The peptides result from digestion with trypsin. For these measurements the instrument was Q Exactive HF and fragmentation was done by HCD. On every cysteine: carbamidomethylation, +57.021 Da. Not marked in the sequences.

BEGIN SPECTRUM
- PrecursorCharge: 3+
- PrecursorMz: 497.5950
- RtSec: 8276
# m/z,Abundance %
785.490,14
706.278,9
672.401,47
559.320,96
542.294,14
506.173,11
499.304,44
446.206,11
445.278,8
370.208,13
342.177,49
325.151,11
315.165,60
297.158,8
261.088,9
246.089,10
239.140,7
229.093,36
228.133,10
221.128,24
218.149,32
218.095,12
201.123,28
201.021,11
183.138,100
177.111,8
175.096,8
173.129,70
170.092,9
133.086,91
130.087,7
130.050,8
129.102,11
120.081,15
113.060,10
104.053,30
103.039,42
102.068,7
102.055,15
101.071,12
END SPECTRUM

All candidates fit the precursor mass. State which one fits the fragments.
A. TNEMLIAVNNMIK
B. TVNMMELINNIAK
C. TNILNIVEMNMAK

Option B. b and y ions that find a matching peak: 0 for A, 8 for B and 2 for C.

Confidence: 99%
Labelled peaks: imm. E at 102.055; imm. M at 104.053; y1-H2O at 129.102; y1-NH3 at 130.087; a2 at 173.129; b2 at 201.123; internal NM-CO at 218.095; y2 at 218.149; internal IN at 228.133; internal NN at 229.093; internal NM at 246.089; internal ME at 261.088; b3-H2O at 297.158; b3 at 315.165; internal INN at 342.177; y4 at 445.278; b4 at 446.206; internal NMME at 506.173; y5-NH3 at 542.294; y5 at 559.320; y6 at 672.401; y7 at 785.490